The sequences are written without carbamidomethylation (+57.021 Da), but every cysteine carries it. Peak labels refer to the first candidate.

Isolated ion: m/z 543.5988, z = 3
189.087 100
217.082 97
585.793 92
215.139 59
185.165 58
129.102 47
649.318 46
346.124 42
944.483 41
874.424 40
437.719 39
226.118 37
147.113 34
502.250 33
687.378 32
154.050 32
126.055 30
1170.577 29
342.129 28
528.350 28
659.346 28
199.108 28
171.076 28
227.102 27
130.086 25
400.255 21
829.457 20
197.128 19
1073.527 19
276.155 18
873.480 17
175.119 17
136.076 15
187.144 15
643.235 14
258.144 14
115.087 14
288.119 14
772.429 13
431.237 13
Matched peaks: 147.113 [y1], 400.255 [y4], 528.350 [y5], 829.457 [y7], 944.483 [y8], 1073.527 [y9], 1170.577 [y10], 585.793 [y10 2+], 217.082 [b2], 346.124 [b3], 129.102 [y1-H2O], 130.086 [y1-NH3], 189.087 [a2], 197.128 [int. PV], 199.108 [int. PE-CO], 227.102 [int. PE], 342.129 [int. PED], 643.235 [int. PEDWD]
Ranking: {"SEEIPEDWDKGPVK": "99%"}
PTMs: none
Formula: C72H109N17O26
Monoisotopic mass: 1627.7730 Da
Backbone bonds with an ion: 9 of 13
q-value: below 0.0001
From protein: Protein disulfide-isomerase (pdia2, A0A8C4IP19)
Protein's organism: Dicentrarchus labrax

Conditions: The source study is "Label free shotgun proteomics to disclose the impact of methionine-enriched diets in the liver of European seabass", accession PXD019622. Origin (species): Dicentrarchus labrax. The proteins were cleaved with trypsin. Which instrument? Q Exactive.